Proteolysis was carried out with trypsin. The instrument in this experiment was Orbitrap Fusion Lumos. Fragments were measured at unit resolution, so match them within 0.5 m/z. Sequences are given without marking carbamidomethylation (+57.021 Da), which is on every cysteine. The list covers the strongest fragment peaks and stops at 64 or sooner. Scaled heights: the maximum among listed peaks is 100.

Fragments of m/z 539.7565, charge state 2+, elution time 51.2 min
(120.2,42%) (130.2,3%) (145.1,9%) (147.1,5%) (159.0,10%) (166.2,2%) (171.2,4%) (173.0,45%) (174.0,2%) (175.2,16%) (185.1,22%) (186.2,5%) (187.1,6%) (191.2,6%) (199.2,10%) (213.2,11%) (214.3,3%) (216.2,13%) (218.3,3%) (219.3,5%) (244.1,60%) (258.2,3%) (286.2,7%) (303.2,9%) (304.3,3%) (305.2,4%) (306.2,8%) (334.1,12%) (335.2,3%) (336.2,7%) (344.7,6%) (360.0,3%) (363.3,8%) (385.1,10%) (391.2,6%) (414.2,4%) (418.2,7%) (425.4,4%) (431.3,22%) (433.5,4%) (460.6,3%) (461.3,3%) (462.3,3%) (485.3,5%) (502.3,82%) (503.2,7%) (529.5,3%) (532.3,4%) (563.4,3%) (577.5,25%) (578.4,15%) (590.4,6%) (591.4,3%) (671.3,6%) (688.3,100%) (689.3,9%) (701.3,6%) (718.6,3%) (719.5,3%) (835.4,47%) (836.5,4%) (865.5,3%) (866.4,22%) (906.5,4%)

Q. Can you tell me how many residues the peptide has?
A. Number of residues: 9.

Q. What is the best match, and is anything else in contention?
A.
1. DGAFWAQQR, probability 0.99

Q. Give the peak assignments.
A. 120.2 is F immonium | 145.1 is a2 | 159.0 is W immonium | 173.0 is b2 | 175.2 is y1 | 216.2 is a3 | 244.1 is b3 | 286.2 is y2-NH3 | 303.2 is y2 | 344.7 is y5++ | 391.2 is b4 | 414.2 is y3-NH3 | 431.3 is y3 | 485.3 is y4-NH3 | 502.3 is y4 | 503.2 is y4 13C | 671.3 is y5-NH3 | 688.3 is y5 | 689.3 is y5 13C | 835.4 is y6 | 836.5 is y6 13C | 906.5 is y7

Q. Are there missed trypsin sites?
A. None.